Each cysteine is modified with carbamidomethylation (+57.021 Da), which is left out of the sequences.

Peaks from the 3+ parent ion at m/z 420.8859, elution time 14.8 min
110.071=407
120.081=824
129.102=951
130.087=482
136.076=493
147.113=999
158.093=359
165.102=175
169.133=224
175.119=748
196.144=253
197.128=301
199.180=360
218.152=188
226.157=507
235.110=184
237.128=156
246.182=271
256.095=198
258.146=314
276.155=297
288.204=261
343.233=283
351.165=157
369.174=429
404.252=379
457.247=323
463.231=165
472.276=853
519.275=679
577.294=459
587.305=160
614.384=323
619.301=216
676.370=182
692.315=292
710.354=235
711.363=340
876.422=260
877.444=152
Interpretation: NAAKDEIDSAVK
Estimated confidence: probable
Modified residues: none
Formula: C52H89N15O21
Theoretical neutral mass: 1259.6357 Da
Precursor error: +0.1 ppm
Share of listed intensity explained: 32%
Cleavages seen: 5 of 11
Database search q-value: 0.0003
Source protein: Tryptophan--tRNA ligase, cytoplasmic (WARS1, P17248)
Residues: 35-46
Neutral mass: 1259.636 Da
Order not fixed by the main ion series: N1-K4, D5-I7, S9-A10
Peak assignments: 129.10 y1-H2O+, 130.09 y1-NH3+, 147.11 y1+, 158.09 a2+, 246.18 y2+, 258.15 int SAV, 404.25 y4+, 519.28 y5+, 876.42 y8+

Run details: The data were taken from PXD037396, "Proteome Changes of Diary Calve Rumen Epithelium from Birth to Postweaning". The sample was taken from Bos taurus. Recorded for this sample: strain: Holstein; material: rumen epithelium. Digestion protease: trypsin. The peptide ions were fragmented by HCD; the mass spectrometer was Q Exactive HF.